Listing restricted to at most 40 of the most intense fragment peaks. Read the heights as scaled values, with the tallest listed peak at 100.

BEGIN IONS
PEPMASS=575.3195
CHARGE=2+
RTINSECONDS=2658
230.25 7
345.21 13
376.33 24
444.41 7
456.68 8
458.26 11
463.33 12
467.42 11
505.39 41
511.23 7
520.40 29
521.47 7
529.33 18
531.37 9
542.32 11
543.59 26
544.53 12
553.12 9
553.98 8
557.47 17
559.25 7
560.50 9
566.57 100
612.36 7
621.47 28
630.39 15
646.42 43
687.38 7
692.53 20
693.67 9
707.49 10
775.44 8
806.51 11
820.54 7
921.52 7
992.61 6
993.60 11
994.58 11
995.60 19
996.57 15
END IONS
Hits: {"TDLGAATGSK[TMT6plex]": "very high, 99%"}
Elemental formula: C45[13C]4H85N12[15N]O18; Theoretical neutral mass: 1148.6240 Da; Mass error: +0.4 ppm; Matched intensity: 49%; Bonds covered: 7 of 9; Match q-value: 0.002; Protein's organism: Mus musculus; Measured neutral mass: 1148.624 Da; Order taken from the database: T1-D2, G4-A5
What each peak is: 566.57 is prec-18^2, 520.40 is y3, 621.47 is y4, 376.33 is y1, 692.53 is y5, 529.33 is b6, 630.39 is b7, 463.33 is y2, 467.42 is y8^2, 458.26 is b5, 693.67 is y5+i, 511.23 is b6-18, 820.54 is y7, 612.36 is b7-18, 687.38 is b8, 521.47 is y3+i

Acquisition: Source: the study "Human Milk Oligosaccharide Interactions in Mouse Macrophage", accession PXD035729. Taxon: Mus musculus. Sample details: strain: RAW 264.7; material: macrophage cells; extract: streptavidin enrichment of probe-crosslinked proteins. The protease here was trypsin. Dissociation method: CID. Fragment tolerance: 0.5 m/z.